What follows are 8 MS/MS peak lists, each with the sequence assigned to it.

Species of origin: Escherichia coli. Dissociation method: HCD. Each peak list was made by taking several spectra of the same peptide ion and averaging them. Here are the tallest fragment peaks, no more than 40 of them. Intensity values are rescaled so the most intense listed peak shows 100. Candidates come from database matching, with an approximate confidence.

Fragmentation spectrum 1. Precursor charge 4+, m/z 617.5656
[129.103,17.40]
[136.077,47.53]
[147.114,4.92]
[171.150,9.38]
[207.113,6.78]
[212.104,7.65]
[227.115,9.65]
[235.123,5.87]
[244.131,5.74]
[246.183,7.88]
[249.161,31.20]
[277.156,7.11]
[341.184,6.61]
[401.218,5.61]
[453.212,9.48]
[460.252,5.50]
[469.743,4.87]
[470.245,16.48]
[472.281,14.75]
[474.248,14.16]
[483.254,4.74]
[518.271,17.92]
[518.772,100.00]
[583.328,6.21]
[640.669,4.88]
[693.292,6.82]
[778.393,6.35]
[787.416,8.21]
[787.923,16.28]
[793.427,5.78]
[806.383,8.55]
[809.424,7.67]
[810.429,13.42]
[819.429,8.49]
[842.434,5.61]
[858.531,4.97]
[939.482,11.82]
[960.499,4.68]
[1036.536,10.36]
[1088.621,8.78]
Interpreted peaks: 147.114 [y1 +K] | 246.183 [y2 +V] | 472.281 [y4 +PE] | 819.429 [y13++] | 960.499 [y16++ +PNA] | 640.669 [y16+++] | 129.103 [y1-H2O] | 810.429 [y13-H2O++]
Assignment: ISFEAPNAPHVFQKDWQPEVK
Confidence: 90%

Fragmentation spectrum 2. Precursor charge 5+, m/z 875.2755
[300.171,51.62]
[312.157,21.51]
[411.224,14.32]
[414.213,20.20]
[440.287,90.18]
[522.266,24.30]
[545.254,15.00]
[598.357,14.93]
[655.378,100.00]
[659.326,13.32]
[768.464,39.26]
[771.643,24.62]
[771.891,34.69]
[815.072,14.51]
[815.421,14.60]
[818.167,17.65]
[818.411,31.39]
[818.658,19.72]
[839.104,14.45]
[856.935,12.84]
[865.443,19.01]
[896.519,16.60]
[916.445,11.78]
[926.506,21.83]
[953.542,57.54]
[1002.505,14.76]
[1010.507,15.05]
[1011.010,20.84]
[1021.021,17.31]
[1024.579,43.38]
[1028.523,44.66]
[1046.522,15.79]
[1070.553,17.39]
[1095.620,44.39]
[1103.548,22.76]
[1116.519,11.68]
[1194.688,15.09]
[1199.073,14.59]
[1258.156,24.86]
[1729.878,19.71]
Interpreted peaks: 440.287 [y4] | 598.357 [y6 +GT] | 655.378 [y7 +G] | 768.464 [y8 +L] | 896.519 [y9 +Q] | 953.542 [y10 +G] | 1024.579 [y11 +A] | 1095.620 [y12 +A] | 1194.688 [y13 +V] | 300.171 [b2 +IW] | 545.254 [b4 +MN] | 1729.878 [b14] | 865.443 [b14++] | 1021.021 [b17++ +PVD] | 1070.553 [b18++ +V] | 856.935 [b14-NH3++] | 312.157 [internal PVD] | 411.224 [internal PVDV]
Assignment: IWMNPNELNKFQLTPVDVITAIKAQNAQVAAGQLGGTPPVK
Confidence: 90%

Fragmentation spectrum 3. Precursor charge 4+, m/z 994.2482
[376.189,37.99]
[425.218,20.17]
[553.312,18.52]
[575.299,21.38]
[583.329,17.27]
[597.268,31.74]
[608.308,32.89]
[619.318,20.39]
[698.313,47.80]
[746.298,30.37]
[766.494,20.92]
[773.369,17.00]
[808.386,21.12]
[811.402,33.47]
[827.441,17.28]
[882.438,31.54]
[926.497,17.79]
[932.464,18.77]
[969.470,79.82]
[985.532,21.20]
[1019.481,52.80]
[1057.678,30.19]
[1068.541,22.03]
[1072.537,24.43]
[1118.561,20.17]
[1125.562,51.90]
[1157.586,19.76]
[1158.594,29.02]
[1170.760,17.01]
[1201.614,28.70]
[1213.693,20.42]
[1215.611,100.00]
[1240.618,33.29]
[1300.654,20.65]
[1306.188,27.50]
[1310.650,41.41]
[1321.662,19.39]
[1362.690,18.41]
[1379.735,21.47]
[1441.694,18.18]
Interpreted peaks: 425.218 [y3 +YSR] | 597.268 [y5 +GD] | 698.313 [y6 +T] | 811.402 [y7 +I] | 882.438 [y8 +A] | 969.470 [y9 +S] | 1068.541 [y10 +V] | 1125.562 [y11 +G] | 1310.650 [y13 +GQ] | 1441.694 [y14 +M] | 1201.614 [b23-H2O++]
Assignment: IAGQGLSFEQMLKEMGTGLVVTELMGQGVSAITGDYSR
Confidence: 90%

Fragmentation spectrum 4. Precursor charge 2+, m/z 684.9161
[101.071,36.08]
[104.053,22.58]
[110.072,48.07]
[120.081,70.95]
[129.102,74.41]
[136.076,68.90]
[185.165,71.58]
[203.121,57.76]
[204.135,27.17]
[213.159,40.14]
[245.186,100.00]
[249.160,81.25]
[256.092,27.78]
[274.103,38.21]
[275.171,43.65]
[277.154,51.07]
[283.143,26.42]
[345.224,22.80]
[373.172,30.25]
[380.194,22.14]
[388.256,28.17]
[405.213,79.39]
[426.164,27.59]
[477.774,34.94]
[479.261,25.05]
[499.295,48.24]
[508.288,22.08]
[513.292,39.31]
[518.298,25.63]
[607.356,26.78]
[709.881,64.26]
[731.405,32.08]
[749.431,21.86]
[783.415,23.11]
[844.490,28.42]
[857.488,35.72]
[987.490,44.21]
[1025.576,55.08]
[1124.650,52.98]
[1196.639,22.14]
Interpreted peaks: 245.186 [y2 +LI] | 277.154 [b2 +IY] | 405.213 [b3 +Q] | 518.298 [b4 +L] | 857.488 [b7 +KPN] | 477.774 [b8++ +P] | 1025.576 [b9 +A] | 513.292 [b9++] | 1124.650 [b10 +V] | 249.160 [a2] | 283.143 [internal NPA] | 380.194 [internal PNPA] | 479.261 [internal PNPAV] | 101.071 [imm(Q)] | 136.076 [imm(Y)]
Assignment: IYQLKPNPAVLI
Confidence: 99%

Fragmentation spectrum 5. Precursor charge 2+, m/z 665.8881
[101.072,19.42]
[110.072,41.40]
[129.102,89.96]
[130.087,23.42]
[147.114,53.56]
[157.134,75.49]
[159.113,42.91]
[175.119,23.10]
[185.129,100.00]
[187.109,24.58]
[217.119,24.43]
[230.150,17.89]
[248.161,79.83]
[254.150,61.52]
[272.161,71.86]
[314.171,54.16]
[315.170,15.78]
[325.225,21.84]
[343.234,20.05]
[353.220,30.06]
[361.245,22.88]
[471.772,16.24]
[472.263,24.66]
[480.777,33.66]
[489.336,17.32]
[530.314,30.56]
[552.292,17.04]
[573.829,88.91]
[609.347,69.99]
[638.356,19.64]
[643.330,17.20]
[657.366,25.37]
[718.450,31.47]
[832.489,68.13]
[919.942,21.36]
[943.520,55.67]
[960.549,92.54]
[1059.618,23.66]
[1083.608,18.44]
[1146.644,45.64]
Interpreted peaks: 147.114 [y1 +K] | 248.161 [y2 +T] | 361.245 [y3 +I] | 489.336 [y4 +K] | 718.450 [y6 +TQ] | 832.489 [y7 +N] | 960.549 [y8 +Q] | 480.777 [y8++] | 1059.618 [y9 +V] | 530.314 [y9++] | 1146.644 [y10 +S] | 573.829 [y10++] | 609.347 [y11++ +A] | 185.129 [b2 +IA] | 272.161 [b3 +S] | 1083.608 [b10] | 129.102 [y1-H2O] | 130.087 [y1-NH3] | 230.150 [y2-H2O] | 343.234 [y3-H2O] | 943.520 [y8-NH3] | 471.772 [y8-H2O++] | 472.263 [y8-NH3++] | 254.150 [b3-H2O] | 353.220 [b4-H2O] | 157.134 [a2] | 159.113 [internal SV-CO] | 187.109 [internal SV] | 315.170 [internal SVQ] | 101.072 [imm(Q)]
Assignment: IASVQNTQKITK
Confidence: 99%

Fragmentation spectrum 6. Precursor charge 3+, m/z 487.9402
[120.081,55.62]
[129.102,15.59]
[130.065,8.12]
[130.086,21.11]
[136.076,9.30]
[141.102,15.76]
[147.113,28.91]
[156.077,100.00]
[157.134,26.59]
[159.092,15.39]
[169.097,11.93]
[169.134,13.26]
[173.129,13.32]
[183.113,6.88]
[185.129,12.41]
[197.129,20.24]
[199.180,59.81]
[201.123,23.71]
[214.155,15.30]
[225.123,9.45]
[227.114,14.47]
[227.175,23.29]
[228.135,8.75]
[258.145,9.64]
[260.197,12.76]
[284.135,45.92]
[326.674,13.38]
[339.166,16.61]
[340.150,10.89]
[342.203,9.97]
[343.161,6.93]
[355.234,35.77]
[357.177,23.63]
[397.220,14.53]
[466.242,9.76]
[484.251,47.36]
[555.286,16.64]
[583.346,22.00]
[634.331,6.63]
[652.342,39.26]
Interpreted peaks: 156.077 [y1 +H] | 227.114 [y2 +A] | 284.135 [y3 +G] | 397.220 [y4 +I] | 484.251 [y5 +S] | 555.286 [y6 +A] | 652.342 [y7 +P] | 326.674 [y7++] | 227.175 [b2 +II] | 355.234 [b3 +Q] | 583.346 [b5 +ID] | 466.242 [y5-H2O] | 634.331 [y7-H2O] | 199.180 [a2] | 141.102 [internal PA-CO] | 169.097 [internal PA] | 173.129 [internal SI-CO] | 183.113 [internal SI-H2O] | 201.123 [internal SI] | 228.135 [internal IN] | 258.145 [internal SIG] | 342.203 [internal IDI] | 343.161 [internal DIN] | 357.177 [internal QID]
Assignment: IIQIDINPASIGAH
Confidence: 99%

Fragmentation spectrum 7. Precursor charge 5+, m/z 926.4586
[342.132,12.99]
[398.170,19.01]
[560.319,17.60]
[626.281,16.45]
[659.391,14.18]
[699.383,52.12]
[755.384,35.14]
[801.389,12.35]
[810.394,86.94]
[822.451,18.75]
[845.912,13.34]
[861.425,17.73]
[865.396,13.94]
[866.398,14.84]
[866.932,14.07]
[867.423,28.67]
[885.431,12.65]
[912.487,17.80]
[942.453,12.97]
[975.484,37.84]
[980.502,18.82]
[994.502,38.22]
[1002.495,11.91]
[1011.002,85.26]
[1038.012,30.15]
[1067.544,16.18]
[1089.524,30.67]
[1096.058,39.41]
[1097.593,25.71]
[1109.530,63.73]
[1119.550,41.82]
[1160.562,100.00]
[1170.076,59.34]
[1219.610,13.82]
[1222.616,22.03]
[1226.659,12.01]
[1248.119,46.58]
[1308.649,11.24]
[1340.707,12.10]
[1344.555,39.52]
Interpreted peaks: 699.383 [y6] | 912.487 [y8 +NV] | 1226.659 [y11 +EGK] | 866.932 [y15++] | 980.502 [y17++ +NI] | 1038.012 [y18++ +D] | 1119.550 [y19++ +Y] | 1170.076 [y20++ +T] | 1219.610 [y21++ +V] | 1248.119 [y22++ +G] | 755.384 [b14++] | 861.425 [b16++ +PD] | 975.484 [b18++ +EV] | 1011.002 [b19++ +A] | 1067.544 [b20++ +L] | 1096.058 [b21++ +G] | 1002.495 [b19-NH3++] | 342.132 [internal PDE] | 867.423 [y15++ M+1]
Assignment: KAPTADLEDDRPSLPDEVALGVTYDNIDDYLEGKNVPEQVAR
Confidence: 90%

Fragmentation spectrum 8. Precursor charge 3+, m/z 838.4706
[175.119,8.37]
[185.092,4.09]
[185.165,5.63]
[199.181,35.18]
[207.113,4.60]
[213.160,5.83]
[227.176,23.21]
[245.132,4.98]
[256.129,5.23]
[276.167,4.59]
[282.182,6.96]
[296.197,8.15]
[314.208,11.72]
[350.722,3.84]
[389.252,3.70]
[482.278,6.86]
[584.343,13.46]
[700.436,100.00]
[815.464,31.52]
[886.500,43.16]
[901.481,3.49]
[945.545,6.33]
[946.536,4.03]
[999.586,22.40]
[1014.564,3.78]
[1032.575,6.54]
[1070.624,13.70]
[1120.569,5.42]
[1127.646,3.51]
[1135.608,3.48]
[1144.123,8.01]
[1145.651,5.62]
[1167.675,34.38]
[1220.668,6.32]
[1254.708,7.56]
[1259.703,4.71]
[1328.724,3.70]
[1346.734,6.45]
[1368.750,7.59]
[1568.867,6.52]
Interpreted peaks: 175.119 [y1 +R] | 276.167 [y2 +T] | 389.252 [y3 +I] | 700.436 [y6 +PTL] | 350.722 [y6++] | 815.464 [y7 +D] | 886.500 [y8 +A] | 999.586 [y9 +L] | 1070.624 [y10 +A] | 1167.675 [y11 +P] | 584.343 [y11++] | 1254.708 [y12 +S] | 1368.750 [y13 +N] | 1568.867 [y15 +SI] | 1144.123 [y22++] | 227.176 [b2 +IL] | 314.208 [b3 +S] | 945.545 [b9] | 1032.575 [b10 +S] | 1145.651 [b11 +I] | 1259.703 [b12 +N] | 1346.734 [b13 +S] | 1135.608 [y22-NH3++] | 296.197 [b3-H2O] | 1014.564 [b10-H2O] | 1127.646 [b11-H2O] | 1328.724 [b13-H2O] | 199.181 [a2] | 185.092 [internal SP] | 256.129 [internal SPA] | 282.182 [internal PAL] | 946.536 [b9 M+1]
Assignment: ILSFGADKISINSPALADPTLITR
Confidence: 99%